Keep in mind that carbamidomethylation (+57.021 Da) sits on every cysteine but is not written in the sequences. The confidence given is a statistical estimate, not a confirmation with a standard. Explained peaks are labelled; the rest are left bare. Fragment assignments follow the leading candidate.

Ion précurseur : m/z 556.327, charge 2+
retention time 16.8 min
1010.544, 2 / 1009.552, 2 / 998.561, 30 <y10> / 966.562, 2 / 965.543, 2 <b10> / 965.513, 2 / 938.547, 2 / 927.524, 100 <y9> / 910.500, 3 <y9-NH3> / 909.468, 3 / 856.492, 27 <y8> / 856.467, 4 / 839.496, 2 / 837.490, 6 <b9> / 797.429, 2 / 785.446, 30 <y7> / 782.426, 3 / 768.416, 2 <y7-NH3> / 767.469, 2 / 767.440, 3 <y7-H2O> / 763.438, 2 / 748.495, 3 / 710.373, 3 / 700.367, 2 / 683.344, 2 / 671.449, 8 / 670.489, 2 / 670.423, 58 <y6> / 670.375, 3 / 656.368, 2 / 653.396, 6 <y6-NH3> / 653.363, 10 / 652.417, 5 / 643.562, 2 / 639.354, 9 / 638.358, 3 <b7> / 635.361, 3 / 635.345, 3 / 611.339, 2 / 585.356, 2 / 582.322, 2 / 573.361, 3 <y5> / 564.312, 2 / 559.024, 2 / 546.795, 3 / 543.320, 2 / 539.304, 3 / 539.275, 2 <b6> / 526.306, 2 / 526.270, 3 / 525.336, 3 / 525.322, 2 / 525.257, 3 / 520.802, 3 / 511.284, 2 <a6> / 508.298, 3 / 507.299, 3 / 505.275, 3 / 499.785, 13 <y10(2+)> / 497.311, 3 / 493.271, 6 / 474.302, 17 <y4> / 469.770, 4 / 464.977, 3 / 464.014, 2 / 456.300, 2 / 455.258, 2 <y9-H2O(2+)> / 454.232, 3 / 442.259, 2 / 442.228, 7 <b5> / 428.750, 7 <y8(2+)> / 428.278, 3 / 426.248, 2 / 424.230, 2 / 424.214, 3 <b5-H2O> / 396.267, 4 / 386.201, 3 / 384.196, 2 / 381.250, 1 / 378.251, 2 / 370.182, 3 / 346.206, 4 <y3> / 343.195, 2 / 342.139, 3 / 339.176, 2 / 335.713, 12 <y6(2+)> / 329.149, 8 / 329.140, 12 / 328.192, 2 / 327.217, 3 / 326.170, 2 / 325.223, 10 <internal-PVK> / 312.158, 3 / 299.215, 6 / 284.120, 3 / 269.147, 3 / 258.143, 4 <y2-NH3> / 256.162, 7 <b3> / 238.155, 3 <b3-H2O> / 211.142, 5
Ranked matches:
#1 IAAADPVKAQK (prob. 0.99)
Mods: none; Molecular formula: C49H86N14O15; Calculated mass: 1110.6397 Da; Bonds covered: 10 of 10; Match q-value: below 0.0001; Protein match: Probable cytosol aminopeptidase (pepA, Q9A7M9)

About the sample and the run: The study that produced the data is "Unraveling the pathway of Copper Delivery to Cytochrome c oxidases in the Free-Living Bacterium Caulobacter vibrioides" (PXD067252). Sampled organism(s): Caulobacter vibrioides NA1000. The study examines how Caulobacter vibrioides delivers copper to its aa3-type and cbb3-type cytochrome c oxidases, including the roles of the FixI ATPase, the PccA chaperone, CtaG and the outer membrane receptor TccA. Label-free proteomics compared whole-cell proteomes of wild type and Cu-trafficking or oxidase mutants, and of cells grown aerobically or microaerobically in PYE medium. Proteins were cut into peptides with trypsin. What were the spectra measured on? timsTOF Pro.